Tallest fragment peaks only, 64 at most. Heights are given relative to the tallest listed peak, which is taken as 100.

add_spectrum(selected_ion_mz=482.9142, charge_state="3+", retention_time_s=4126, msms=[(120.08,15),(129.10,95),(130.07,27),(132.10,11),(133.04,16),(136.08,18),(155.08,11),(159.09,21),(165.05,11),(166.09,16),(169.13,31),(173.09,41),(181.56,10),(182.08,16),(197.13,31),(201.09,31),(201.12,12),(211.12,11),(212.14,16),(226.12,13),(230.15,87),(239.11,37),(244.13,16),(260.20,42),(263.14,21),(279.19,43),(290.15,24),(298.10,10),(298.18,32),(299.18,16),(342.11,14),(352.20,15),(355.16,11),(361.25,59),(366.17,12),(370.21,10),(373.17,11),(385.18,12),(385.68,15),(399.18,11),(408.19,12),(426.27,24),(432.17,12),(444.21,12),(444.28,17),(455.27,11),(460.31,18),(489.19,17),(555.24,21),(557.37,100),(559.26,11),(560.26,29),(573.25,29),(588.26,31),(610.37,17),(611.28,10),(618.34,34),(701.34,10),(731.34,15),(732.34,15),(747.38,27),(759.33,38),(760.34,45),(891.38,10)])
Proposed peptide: AEDKEWMPVTKL
Conf.: 99%
Could also be: -
Mods: none | Molecular formula: C65H103N15O20S | Precursor mass error: -1.2 ppm | Bonds covered: 9 of 11 | Taxon: Homo sapiens | Observed mass: 1445.721 Da | Specificity: one end was not made by the enzyme | Stretches of unproven order: A1-E2, D3-K4
Peak annotations:
132.10: y1
159.09: imm W
173.09: a2
201.09: b2
260.20: y2
279.19: y5++
298.18: internal PVT
355.16: internal EDK-H2O
361.25: y3
373.17: internal EDK
426.27: internal PVTK
444.21: b4
460.31: y4
555.24: b5-H2O
557.37: y5
559.26: internal DKEW
573.25: b5
731.34: a6
759.33: b6

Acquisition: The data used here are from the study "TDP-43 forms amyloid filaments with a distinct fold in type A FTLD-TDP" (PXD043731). The sample under study is from Homo sapiens. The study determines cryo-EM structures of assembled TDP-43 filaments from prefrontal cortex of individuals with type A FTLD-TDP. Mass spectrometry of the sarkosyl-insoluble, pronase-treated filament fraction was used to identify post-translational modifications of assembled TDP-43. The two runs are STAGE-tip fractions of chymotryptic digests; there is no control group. Proteins were subjected to digestion with chymotrypsin. Mass spectrometer: Orbitrap Eclipse. Fragmentation method: HCD.